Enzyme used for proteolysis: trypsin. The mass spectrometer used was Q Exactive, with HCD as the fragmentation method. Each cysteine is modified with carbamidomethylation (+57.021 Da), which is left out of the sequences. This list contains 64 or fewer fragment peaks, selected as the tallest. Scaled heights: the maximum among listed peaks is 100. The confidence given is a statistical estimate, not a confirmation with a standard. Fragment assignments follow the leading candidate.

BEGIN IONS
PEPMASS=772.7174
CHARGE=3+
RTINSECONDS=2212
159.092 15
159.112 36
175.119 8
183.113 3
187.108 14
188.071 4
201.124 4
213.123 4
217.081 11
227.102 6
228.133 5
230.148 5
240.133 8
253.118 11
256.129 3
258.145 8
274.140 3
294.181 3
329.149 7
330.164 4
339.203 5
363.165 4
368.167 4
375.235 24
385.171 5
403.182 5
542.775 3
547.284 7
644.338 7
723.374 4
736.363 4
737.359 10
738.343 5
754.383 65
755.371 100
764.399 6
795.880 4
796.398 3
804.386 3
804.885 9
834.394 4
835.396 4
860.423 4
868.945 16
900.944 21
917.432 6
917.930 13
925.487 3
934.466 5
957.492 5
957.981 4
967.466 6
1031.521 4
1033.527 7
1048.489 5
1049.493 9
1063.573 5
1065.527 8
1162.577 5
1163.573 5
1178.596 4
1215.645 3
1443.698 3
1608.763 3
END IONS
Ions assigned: 159.092 immonium W, 159.112 a2, 187.108 b2, 256.129 b3-H2O, 274.140 b3, 294.181 y2, 385.171 b4-H2O, 403.182 b4, 764.399 y6, 795.880 y12^2, 868.945 y14-CH4SO^2, 900.944 y14^2, 925.487 y15-CH4SO^2, 957.492 y15^2, 1033.527 y17-CH4SO^2, 1063.573 y8, 1065.527 y17^2, 1178.596 y9, 1443.698 y11
Candidate peptides:
1. SVSELPIM[Oxidation]HQDWLNGK[Acetyl]EFK (65%)
2. SVSELPIM[Oxidation]HQDWLNGKEFK[Acetyl] (15%)